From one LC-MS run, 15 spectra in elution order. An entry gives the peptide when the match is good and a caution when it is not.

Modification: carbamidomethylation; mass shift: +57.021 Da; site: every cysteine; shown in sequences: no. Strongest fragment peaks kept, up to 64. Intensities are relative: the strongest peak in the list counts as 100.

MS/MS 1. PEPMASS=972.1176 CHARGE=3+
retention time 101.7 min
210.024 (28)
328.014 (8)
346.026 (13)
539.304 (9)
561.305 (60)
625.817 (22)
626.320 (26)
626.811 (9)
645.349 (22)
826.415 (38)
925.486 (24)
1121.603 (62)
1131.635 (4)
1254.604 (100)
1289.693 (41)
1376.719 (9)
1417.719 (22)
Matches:
1. VGDQDTGPNTGGM[Oxidation]GAYSPAPVVTADVHQR isolated at M+1	toss-up
What each peak is:
mz,ion
539.304,y4
561.305,y10^2
645.349,y12^2
826.415,y7
925.486,y8
1121.603,y10
1289.693,y12
1376.719,y13

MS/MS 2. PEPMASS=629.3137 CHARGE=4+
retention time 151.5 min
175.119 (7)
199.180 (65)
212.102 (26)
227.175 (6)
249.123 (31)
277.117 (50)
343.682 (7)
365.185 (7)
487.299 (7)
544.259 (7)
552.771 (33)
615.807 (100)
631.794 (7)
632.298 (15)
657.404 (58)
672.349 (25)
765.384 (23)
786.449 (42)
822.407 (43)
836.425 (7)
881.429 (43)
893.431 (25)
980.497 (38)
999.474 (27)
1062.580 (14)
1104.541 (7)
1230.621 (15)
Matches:
1. LISGEHIGALAMSEPNAGSDVVSMK isolated at M+1	very likely
Calculated monoisotopic mass: 2512.2302 Da; Intensity explained: 31%; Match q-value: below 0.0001; Protein's organism: Pseudomonas putida
What each peak is:
mz,ion
199.180,a2
227.175,b2
365.185,y3
544.259,y11-NH3^2
552.771,y11^2
765.384,y7
822.407,y8
893.431,y9
1062.580,b11
1104.541,y11

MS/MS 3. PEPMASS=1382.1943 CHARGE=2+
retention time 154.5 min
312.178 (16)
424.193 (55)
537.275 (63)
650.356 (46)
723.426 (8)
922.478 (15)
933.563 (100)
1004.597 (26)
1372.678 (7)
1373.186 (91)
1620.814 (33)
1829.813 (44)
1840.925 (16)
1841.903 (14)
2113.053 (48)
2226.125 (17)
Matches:
1. ASHQIISNASCTTNCLAPIAQVLHR isolated at M+1	very likely
Calculated monoisotopic mass: 2761.3752 Da; Intensity explained: 92%; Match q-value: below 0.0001; Protein's organism: Pseudomonas putida
What each peak is:
mz,ion
312.178,y2
424.193,b4
537.275,b5
650.356,b6
723.426,y6
922.478,b9
933.563,y8
1004.597,y9
1372.678,precursor-H2O^2
1373.186,precursor-NH3^2
1829.813,b17
1840.925,y16
2113.053,y19
2226.125,y20

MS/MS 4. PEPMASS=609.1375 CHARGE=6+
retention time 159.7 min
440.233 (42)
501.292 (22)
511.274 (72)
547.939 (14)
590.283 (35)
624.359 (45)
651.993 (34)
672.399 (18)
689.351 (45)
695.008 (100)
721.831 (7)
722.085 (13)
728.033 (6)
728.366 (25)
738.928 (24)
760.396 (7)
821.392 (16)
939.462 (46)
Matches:
1. KRPGMYTDTSRPNHLAQEVIDNSVDEALAGHAR isolated at M+1	likely
2. KRPGMYTDTSRPNHLAQEVIDN[Deamidated]SVDEALAGHAR	long shot
Protein's organism: Pseudomonas putida
What each peak is, assuming the first:
mz,ion
440.233,y4
511.274,y5
547.939,b14^3
624.359,y6
651.993,b17^3
695.008,b18^3
728.033,b19^3
728.366,b19^3+i
821.392,b14^2
939.462,y9

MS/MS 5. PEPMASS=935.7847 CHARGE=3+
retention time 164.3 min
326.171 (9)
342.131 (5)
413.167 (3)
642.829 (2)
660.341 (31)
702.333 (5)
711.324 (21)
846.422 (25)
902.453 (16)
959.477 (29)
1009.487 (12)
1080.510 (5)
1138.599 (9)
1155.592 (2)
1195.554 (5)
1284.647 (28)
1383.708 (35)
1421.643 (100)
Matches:
1. SRIETDSLGPVEVPEDAYWGAQTQR isolated at M+1	very likely
Calculated monoisotopic mass: 2803.3413 Da; Intensity explained: 97%; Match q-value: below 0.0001; Protein's organism: Pseudomonas putida
What each peak is:
mz,ion
326.171,internal PVE
342.131,internal PED
413.167,internal PEDA
642.829,b12^2
660.341,y6
702.333,b6
711.324,y12^2
846.422,y7
902.453,b8
959.477,b9
1009.487,y8
1080.510,y9
1155.592,b11
1195.554,y10
1284.647,b12
1383.708,b13
1421.643,y12

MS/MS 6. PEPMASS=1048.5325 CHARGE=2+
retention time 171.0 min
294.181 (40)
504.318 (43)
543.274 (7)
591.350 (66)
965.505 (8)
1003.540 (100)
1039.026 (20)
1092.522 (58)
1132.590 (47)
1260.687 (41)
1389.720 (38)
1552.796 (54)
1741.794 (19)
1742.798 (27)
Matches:
1. GTGLDVYEKEPLSDSPLFK isolated at M+1	very likely
Calculated monoisotopic mass: 2094.0521 Da; Intensity explained: 91%; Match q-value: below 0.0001; Protein's organism: Pseudomonas putida
What each peak is:
mz,ion
294.181,y2
504.318,y4
543.274,b6
591.350,y5
1003.540,y9
1039.026,precursor-H2O^2
1092.522,b10
1132.590,y10
1260.687,y11
1389.720,y12
1552.796,y13

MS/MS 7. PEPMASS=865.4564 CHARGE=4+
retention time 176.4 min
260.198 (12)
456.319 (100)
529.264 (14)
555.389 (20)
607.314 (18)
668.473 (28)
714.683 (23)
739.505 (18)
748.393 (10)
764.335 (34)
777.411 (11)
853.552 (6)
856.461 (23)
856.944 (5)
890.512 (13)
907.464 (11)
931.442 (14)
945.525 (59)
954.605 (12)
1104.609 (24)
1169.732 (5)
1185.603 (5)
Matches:
1. NIVHGINHGDITADDKIISAASCTTNAIVPVLK isolated at M+1	likely
2. NIVHGINHGEISADDKIISAASCTTNAIVPVLK isolated at M+1	long shot
What each peak is, assuming the first:
mz,ion
260.198,y2
456.319,y4
529.264,b10^2
555.389,y5
668.473,y6
739.505,y7
748.393,b22^3
853.552,y8
907.464,b17^2
954.605,y9

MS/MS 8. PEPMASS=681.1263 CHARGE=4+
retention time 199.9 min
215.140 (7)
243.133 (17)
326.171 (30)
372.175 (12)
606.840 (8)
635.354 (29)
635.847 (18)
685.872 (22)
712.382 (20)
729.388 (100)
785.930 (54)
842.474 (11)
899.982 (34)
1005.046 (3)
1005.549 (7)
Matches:
1. IEELVGAPIDIISTGPDRNETIVLR isolated at M+1	very likely
2. IEDLIGAPIDIISTGPDRNETIVLR isolated at M+1	long shot
Calculated monoisotopic mass: 2719.4756 Da; Intensity explained: 95%; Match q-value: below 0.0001; Protein's organism: Pseudomonas putida
What each peak is, assuming the first:
mz,ion
215.140,a2
243.133,b2
326.171,internal PID
372.175,b3
606.840,y10^2
635.354,y11^2
685.872,y12^2
712.382,b7
729.388,y13^2
785.930,y14^2
842.474,y15^2
899.982,y16^2
1005.046,y18^2
1005.549,y18^2+i

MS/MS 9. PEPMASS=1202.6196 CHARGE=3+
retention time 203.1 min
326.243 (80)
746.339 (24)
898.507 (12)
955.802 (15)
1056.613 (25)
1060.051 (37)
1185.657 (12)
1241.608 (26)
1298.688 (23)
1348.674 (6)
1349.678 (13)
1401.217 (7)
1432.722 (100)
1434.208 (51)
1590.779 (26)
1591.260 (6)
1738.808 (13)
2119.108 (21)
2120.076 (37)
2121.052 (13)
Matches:
1. VILVNSNPATIM[Oxidation]TDPAMADATYIEPIKWQSVAK isolated at M+2	long shot
2. VILVN[Deamidated]SNPATIM[Oxidation]TDPAMADATYIEPIKWQSVAK isolated at M+1	long shot
3. VILVNSN[Deamidated]PATIM[Oxidation]TDPAMADATYIEPIKWQSVAK isolated at M+1	long shot
What each peak is, assuming the first:
mz,ion
326.243,b3
1056.613,y9
1060.051,y19^2
1185.657,y10
1241.608,y22^2
1348.674,y24^2
1432.722,y26^2
2119.108,y19

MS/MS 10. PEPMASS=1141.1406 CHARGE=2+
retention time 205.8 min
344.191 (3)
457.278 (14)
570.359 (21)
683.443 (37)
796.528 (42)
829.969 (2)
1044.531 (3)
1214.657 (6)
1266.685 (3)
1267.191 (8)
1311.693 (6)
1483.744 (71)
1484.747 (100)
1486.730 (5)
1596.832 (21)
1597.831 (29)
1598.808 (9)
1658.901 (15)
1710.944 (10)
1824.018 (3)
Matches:
1. SKQILILPGDGIGPEIMAEAVK isolated at M+2	very likely
Calculated monoisotopic mass: 2278.2607 Da; Intensity explained: 85%; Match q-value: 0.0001; Protein's organism: Pseudomonas putida
What each peak is:
mz,ion
344.191,b3
457.278,b4
570.359,b5
683.443,b6
796.528,b7
1044.531,y10
1214.657,y12
1483.744,y15
1484.747,y15+i
1596.832,y16
1597.831,y16+i

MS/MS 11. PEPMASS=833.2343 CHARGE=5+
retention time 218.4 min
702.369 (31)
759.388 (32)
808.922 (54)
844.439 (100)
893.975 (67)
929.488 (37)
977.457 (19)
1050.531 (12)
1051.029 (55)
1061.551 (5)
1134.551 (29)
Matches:
1. TAEGQDYLVVATTRPETLLGDAAVAVNPNDERYQALIGK isolated at M+3	toss-up
What each peak is:
mz,ion
702.369,y12^2
759.388,y13^2
808.922,y14^2
844.439,y15^2
893.975,y16^2
929.488,y17^2
977.457,b9
1051.029,y20^2
1061.551,y30^3

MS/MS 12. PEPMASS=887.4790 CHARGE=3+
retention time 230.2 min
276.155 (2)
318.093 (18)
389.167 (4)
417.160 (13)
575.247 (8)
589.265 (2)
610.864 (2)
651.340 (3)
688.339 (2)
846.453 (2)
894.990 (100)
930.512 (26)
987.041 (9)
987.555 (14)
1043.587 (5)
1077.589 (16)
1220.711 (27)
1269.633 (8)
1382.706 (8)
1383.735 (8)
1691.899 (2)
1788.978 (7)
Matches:
1. AVGDTMIIAPPLVITHAEVDELVEK	very likely
Calculated monoisotopic mass: 2659.4143 Da; Mass error: +0.3 ppm; Intensity explained: 62%
What each peak is:
mz,ion
276.155,y2
575.247,b6
688.339,b7
846.453,y15^2
894.990,y16^2
930.512,y17^2
987.041,y18^2
1043.587,y19^2
1269.633,y11
1382.706,y12
1691.899,y15
1788.978,y16

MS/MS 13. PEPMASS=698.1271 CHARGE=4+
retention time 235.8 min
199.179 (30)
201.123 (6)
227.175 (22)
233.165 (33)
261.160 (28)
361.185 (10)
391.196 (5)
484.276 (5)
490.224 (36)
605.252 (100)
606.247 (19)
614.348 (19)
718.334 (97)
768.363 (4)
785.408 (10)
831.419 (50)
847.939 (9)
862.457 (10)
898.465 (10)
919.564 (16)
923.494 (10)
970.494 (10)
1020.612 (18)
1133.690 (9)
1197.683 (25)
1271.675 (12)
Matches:
1. LLEQLNAGNLDLSHVQVLILDEADR isolated at M+1	likely
What each peak is:
mz,ion
199.179,a2
201.123,internal LS
227.175,b2
361.185,y3
484.276,b4
490.224,y4
605.252,y5
718.334,y6
831.419,y7

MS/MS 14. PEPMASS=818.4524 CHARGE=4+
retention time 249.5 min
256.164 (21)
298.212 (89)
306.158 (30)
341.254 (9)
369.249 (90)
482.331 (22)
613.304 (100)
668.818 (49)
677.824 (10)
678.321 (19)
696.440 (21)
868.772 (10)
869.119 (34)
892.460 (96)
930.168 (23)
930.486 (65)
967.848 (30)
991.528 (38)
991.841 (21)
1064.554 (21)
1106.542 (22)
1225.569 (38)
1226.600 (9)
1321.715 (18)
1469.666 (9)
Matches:
1. LALALIAWERPNLLLLDEPTNHLDLEMR isolated at M+1	very likely
Calculated monoisotopic mass: 3268.7642 Da; Intensity explained: 70%; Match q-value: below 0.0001; Protein's organism: Pseudomonas putida
What each peak is:
mz,ion
256.164,internal ALA
298.212,b3
306.158,y2
341.254,a4
369.249,b4
482.331,b5
613.304,y10^2
668.818,y11-H2O^2
677.824,y11^2
678.321,internal PTNHLD
868.772,y21^3
892.460,y22^3
967.848,y24^3
991.528,y25^3
1469.666,y12

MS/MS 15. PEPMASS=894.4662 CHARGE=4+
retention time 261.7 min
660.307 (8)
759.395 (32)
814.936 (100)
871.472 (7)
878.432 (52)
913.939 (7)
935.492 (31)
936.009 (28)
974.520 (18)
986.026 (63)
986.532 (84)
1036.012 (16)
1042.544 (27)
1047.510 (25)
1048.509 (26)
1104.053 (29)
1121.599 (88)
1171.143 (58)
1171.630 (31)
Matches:
1. DGPSAGIGMCTALVSALTQIPVRADVAMTGEITLR isolated at M+3	toss-up
What each peak is:
mz,ion
814.936,y15^2
871.472,y16^2
935.492,y17^2
986.026,y18^2
986.532,y18^2+i
1121.599,y21^2
1171.143,y22^2

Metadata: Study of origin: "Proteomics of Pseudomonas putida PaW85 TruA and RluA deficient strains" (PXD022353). The analysed material came from Pseudomonas putida KT2440. Sample details: strain: PaW85 (KT2440 isogenic); material: whole cells; genotype: wild type; medium: M9 glucose + casamino acids; time: mid-log phase. The proteins were cleaved with trypsin. MS/MS acquired on LTQ Orbitrap XL.